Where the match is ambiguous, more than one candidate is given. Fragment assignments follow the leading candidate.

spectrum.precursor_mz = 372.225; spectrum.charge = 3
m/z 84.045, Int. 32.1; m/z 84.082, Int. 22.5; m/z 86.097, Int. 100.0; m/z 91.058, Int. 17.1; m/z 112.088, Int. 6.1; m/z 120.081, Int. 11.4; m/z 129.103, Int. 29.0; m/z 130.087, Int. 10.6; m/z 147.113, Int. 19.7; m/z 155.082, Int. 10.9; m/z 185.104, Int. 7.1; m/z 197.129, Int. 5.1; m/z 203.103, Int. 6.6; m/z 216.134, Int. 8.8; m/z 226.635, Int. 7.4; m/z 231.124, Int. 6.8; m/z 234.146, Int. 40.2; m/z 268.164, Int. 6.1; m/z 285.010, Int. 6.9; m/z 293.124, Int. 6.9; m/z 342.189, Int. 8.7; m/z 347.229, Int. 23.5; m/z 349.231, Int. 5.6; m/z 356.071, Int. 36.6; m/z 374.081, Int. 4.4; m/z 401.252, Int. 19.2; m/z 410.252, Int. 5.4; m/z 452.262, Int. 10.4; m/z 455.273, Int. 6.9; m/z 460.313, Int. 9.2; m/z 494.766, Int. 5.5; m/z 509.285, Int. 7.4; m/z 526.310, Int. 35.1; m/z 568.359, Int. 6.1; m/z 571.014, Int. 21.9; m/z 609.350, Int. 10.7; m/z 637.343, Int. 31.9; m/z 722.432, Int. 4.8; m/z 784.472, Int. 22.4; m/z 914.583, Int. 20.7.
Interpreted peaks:
y_1 +K	147.113
y_2 +S	234.146
y_3 +L	347.229
y_4 +I	460.313
y_7²⁺ +RGQ	401.252
y_8 +I	914.583
y_1-H2O	129.103
y_1-NH3	130.087
y_2-H2O	216.134
y_7-NH3	784.472
b_4-H2O	452.262
b_4-H2O²⁺	226.635
b_5-H2O	509.285
b_6-H2O	637.343
internal RGQ	342.189
internal IRGQ	455.273
imm E-H2O	84.045
imm K-NH3	84.082
imm L/I	86.097
imm R-NH3	112.088
Leading candidate: EAIRGQILSK
Certainty: 99%
Monoisotopic mass: 1113.6506 Da | Matched intensity: 66% | Backbone bonds with an ion: 6 of 9 | Observed mass: 1113.653 Da

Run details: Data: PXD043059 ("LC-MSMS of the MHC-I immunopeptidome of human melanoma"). Organism of origin: Homo sapiens. Recorded for this sample: extract: MHC class I immunoprecipitated peptides. Protease treatment was omitted before the peptides were measured. Recorded on orbitrap.